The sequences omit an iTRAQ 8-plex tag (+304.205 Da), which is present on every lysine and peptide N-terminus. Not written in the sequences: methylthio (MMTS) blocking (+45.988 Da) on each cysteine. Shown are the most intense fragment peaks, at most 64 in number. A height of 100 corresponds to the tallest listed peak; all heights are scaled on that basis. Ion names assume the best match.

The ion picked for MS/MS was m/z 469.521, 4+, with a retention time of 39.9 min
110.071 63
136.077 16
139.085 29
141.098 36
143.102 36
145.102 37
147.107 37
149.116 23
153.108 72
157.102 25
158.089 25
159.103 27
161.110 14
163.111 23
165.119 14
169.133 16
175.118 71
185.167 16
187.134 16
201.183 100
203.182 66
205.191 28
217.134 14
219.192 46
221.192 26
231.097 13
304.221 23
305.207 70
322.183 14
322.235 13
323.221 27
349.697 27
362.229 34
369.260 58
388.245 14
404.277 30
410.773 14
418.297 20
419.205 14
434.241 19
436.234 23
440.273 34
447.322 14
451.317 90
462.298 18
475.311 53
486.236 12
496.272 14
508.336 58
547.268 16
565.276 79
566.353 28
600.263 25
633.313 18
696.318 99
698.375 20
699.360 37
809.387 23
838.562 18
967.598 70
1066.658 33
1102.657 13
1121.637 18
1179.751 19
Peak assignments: 175.118 [y1 +R], 322.183 [y2 +F], 436.234 [y3 +N], 565.276 [y4 +E], 696.318 [y5 +M], 809.387 [y6 +L], 369.260 [b1++ +K], 838.562 [b2 +T], 967.598 [b3 +E], 1066.658 [b4 +V], 1179.751 [b5 +L], 419.205 [y3-NH3], 547.268 [y4-H2O], 410.773 [b2-H2O++]
Suggested sequence: KTEVLMENFR
Posterior probability: 99%
Monoisotopic mass: 1874.0545 Da | Explained intensity: 26% | Backbone bonds with an ion: 9 of 9 | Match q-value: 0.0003 | Precursor neutral mass: 1874.055 Da | Residues whose order the peaks leave open: none

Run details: Sample species: Homo sapiens. Sample conditions: strain: Calu-3; material: cells. Enzyme: trypsin. The peptides were measured on TripleTOF 5600.